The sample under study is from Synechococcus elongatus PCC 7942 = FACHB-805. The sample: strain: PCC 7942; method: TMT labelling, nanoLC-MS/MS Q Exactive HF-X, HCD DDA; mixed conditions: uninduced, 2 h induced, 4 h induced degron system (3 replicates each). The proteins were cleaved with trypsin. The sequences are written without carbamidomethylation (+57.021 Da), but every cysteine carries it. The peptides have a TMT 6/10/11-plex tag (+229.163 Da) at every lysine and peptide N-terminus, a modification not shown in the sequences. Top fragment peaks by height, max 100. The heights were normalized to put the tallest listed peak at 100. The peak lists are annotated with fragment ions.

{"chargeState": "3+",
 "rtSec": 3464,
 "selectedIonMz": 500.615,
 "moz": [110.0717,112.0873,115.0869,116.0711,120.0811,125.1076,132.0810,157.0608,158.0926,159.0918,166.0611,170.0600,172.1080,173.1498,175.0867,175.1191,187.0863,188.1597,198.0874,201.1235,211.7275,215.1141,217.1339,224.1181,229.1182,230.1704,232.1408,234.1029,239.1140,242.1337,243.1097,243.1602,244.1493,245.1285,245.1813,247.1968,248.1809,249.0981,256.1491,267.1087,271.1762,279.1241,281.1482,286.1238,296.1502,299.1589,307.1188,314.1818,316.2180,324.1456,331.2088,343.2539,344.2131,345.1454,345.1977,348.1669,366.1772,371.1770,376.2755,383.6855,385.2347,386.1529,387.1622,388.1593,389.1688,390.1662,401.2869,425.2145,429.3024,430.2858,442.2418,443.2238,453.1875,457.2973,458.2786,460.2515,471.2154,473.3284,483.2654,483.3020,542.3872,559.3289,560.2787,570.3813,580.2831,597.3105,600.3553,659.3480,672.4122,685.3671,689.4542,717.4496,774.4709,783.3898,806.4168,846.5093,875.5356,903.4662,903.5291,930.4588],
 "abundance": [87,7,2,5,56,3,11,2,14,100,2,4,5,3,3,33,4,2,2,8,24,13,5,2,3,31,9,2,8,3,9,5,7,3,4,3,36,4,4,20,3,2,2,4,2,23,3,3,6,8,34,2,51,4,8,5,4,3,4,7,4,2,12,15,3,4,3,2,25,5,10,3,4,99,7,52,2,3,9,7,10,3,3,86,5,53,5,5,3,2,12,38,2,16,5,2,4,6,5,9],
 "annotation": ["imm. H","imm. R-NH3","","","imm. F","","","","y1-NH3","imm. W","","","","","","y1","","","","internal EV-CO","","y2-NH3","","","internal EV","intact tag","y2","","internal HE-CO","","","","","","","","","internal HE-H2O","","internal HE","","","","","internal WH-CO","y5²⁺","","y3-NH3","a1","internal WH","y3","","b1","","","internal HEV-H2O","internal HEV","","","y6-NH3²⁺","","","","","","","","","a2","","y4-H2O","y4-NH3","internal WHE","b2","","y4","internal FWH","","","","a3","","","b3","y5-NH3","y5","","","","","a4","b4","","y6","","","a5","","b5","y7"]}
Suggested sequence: NLLFWHEVGR
ID confidence: very strong, 99%
Competing matches: -
Modified residues: only the fixed ones
Formula: C68[13C]4H107N18[15N]O16
Calculated mass: 1498.8248 Da
Explained intensity: 76%
Cleavages seen: 9 of 9
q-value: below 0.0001
From protein: DUF3318 domain-containing protein (Synpcc7942_0710, Q31QC7)
Position in protein: 79-88
Species: Synechococcus elongatus
Measured neutral mass: 1498.823 Da
Stretches of unproven order: none